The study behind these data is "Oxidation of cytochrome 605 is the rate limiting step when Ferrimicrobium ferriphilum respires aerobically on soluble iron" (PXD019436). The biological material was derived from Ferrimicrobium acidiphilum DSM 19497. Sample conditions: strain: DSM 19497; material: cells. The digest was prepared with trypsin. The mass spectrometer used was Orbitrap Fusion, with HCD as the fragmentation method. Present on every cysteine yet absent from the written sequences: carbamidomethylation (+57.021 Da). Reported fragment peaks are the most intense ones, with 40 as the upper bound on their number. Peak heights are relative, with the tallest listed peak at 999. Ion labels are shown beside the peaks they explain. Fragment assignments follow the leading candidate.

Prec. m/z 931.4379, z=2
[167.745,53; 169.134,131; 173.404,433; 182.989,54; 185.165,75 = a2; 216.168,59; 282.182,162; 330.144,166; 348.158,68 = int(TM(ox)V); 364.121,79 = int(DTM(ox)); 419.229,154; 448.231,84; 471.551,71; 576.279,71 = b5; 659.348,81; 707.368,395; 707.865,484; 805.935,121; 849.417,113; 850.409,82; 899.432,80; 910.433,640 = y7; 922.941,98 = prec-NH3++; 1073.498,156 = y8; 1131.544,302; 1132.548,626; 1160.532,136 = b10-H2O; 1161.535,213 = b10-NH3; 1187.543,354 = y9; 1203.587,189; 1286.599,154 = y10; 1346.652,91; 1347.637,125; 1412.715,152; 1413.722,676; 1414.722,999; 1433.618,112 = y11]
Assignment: VLDTM(ox)VNYPEFNEFK
Est. probability: 90%
Modifications: oxidation on M5
Chemical formula: C85H124N18O27S
Calculated monoisotopic mass: 1860.8604 Da
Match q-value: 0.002
Precursor neutral mass: 1860.861 Da